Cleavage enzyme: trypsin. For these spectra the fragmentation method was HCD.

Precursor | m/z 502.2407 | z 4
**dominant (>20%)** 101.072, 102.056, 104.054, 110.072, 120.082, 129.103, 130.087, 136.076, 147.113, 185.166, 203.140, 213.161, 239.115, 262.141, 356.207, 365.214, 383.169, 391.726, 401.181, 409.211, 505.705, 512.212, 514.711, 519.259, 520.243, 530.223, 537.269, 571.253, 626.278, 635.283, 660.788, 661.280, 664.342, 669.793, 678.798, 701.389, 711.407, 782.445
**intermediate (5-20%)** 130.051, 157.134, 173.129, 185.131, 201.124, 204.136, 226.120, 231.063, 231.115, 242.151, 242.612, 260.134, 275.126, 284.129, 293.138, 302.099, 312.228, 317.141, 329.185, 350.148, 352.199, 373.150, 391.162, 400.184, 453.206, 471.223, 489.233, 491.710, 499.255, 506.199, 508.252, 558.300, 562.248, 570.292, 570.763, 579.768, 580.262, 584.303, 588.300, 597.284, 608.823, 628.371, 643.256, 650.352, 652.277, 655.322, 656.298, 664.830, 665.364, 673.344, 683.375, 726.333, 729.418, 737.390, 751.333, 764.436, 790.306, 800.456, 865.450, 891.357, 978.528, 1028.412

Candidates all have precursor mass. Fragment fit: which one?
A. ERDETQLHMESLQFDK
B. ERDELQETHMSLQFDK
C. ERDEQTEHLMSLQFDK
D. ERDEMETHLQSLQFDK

Best fit: D

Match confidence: 99%
Annotation:
101.072 → immonium Q
102.056 → a1
104.054 → immonium M
110.072 → immonium H
120.082 → immonium F
129.103 → y1-H2O
130.087 → y1-NH3
147.113 → y1
173.129 → internal SL-CO
201.124 → internal SL
239.115 → internal TH
242.151 → internal LQ
260.134 → y4-H2O(2+)
262.141 → y2
329.185 → internal LQS
352.199 → internal THL
383.169 → b3-H2O
391.162 → internal QFD
401.181 → b3
409.211 → y3
505.705 → b8-H2O(2+)
506.199 → b8-NH3(2+)
512.212 → b4-H2O
514.711 → b8(2+)
519.259 → y4-H2O
520.243 → y4-NH3
530.223 → b4
537.269 → y4
558.300 → y9(2+)
562.248 → b9-H2O(2+)
571.253 → b9(2+)
608.823 → y10(2+)
626.278 → b10-H2O(2+)
635.283 → b10(2+)
643.256 → b5-H2O
650.352 → y5
664.342 → y11-H2O(2+)
664.830 → y11-NH3(2+)
669.793 → b11-H2O(2+)
673.344 → y11(2+)
678.798 → b11(2+)
726.333 → b12-H2O(2+)
737.390 → y6
790.306 → b6
865.450 → y7
891.357 → b7
978.528 → y8
1028.412 → b8